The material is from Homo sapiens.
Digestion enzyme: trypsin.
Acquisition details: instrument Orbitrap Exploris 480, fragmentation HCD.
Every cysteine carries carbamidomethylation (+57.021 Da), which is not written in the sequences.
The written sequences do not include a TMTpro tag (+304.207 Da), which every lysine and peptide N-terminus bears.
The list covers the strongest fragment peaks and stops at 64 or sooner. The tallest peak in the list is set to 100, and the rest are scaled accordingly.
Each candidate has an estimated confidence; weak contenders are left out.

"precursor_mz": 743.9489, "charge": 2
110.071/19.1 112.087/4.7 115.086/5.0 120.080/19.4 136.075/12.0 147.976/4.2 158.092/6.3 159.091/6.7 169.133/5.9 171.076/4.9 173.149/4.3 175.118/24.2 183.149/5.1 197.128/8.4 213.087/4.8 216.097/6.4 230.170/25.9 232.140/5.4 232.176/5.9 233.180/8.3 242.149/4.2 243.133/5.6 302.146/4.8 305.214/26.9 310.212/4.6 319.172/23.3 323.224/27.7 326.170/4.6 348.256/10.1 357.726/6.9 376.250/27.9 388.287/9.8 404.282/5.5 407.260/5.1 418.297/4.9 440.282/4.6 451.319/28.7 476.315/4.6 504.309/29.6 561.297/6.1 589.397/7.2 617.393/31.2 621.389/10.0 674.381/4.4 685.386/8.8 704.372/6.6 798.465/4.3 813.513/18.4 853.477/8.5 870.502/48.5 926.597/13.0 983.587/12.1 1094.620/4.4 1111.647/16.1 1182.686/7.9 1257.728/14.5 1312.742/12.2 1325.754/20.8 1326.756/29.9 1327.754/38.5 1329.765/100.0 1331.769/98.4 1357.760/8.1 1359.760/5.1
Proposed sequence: AQLPVLLQ[Deamidated]SGR (secure, 98%)
Mods: deamidation on Q8
Monoisotopic mass: 1485.8840 Da
Mass error: -0.5 ppm
Intensity explained: 36%
Bonds covered: 8 of 10
Protein: Collagen alpha-1(XXI) chain (COL21A1, Q96P44)
Location: 803-813
Protein's organism: Homo sapiens
Precursor neutral mass: 1485.883 Da
Peak labels:
110.071/19.1(n/a) 112.087/4.7(Imm-R-NH3) 115.086/5.0(n/a) 120.080/19.4(n/a) 136.075/12.0(n/a) 147.976/4.2(n/a) 158.092/6.3(y(1)-NH3) 159.091/6.7(n/a) 169.133/5.9(n/a) 171.076/4.9(n/a) 173.149/4.3(n/a) 175.118/24.2(y(1)) 183.149/5.1(n/a) 197.128/8.4(n/a) 213.087/4.8(n/a) 216.097/6.4(n/a) 230.170/25.9(n/a) 232.140/5.4(y(2)) 232.176/5.9(n/a) 233.180/8.3(n/a) 242.149/4.2(n/a) 243.133/5.6(n/a) 302.146/4.8(y(3)-NH3) 305.214/26.9(tag ion) 310.212/4.6(int. LPV) 319.172/23.3(y(3)) 323.224/27.7(n/a) 326.170/4.6(n/a) 348.256/10.1(a(1)) 357.726/6.9(n/a) 376.250/27.9(b(1)) 388.287/9.8(n/a) 404.282/5.5(n/a) 407.260/5.1(n/a) 418.297/4.9(n/a) 440.282/4.6(n/a) 451.319/28.7(n/a) 476.315/4.6(a(2)) 504.309/29.6(b(2)) 561.297/6.1(y(5)) 589.397/7.2(a(3)) 617.393/31.2(b(3)) 621.389/10.0(n/a) 674.381/4.4(y(6)) 685.386/8.8(n/a) 704.372/6.6(n/a) 798.465/4.3(n/a) 813.513/18.4(b(5)) 853.477/8.5(y(8)-NH3) 870.502/48.5(y(8)) 926.597/13.0(b(6)) 983.587/12.1(y(9)) 1094.620/4.4(y(10)-NH3) 1111.647/16.1(y(10)) 1182.686/7.9(n/a) 1257.728/14.5(n/a) 1312.742/12.2(n/a) 1325.754/20.8(n/a) 1326.756/29.9(n/a) 1327.754/38.5(n/a) 1329.765/100.0(n/a) 1331.769/98.4(n/a) 1357.760/8.1(n/a) 1359.760/5.1(n/a)